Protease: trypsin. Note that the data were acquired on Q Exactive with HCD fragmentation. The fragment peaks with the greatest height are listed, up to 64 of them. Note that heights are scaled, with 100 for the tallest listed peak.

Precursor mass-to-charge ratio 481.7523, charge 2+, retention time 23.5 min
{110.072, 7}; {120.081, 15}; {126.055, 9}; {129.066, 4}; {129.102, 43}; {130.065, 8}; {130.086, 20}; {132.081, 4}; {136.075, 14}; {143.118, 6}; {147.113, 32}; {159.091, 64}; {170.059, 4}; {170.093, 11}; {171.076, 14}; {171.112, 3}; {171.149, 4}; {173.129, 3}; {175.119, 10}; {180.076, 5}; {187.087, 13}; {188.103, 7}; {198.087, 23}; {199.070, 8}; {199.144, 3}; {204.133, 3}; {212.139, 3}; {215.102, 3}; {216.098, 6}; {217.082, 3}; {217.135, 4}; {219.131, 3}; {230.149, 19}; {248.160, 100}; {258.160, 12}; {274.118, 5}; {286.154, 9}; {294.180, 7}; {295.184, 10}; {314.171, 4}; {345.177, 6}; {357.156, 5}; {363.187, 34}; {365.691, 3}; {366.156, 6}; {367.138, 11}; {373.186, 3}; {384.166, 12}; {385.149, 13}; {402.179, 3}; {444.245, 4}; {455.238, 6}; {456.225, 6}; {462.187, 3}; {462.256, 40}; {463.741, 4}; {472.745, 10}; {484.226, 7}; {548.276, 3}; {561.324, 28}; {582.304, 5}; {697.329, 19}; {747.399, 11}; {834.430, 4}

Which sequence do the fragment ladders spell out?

Precursor (2+) at m/z 481.7523: neutral mass 961.490 Da.

Take water plus a proton (19.018) as the start and read the y series from the C-terminus:
y1 147.113: +128.095 = K
y2 248.160: +101.047 = T
y3 363.187: +115.027 = D
y4 462.256: +99.069 = V
y5 561.324: +99.068 = V
y6 747.399: +186.075 = W
y7 834.430: +87.031 = S
Remaining mass between the last y ion and MH+: 128.07 = Q

b series, read from the N-terminus, starting from a proton (1.007):
b2 216.098: +215.091 = a gap (could be N + T, or Q + S, in either order)
b3 402.179: +186.081 = W

The match is QSWVVDTK (calculated mass 961.487 Da).

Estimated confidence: firm
Ions assigned:
y(2): 248.160
imm W: 159.091
y(1)-H2O: 129.102
y(4): 462.256
y(3): 363.187
y(1): 147.113
y(5): 561.324
b(2)-H2O: 198.087
y(1)-NH3: 130.086
y(2)-H2O: 230.149
b(6)-H2O: 697.329
b(3)-NH3: 385.149
b(3)-H2O: 384.166
internal WV-CO: 258.160
y(6): 747.399
prec-H2O 2+: 472.745
internal WV: 286.154
b(2)-NH3: 199.070
a(2): 188.103
b(2): 216.098
y(3)-H2O: 345.177
b(5)-H2O: 582.304
internal SW: 274.118
internal VV-CO: 171.149
y(7): 834.430
y(4)-H2O: 444.245
internal VVD: 314.171
internal VV: 199.144
internal DT: 217.082
b(3): 402.179
internal VD: 215.102
y(6)-NH3 2+: 365.691
internal SWV: 373.186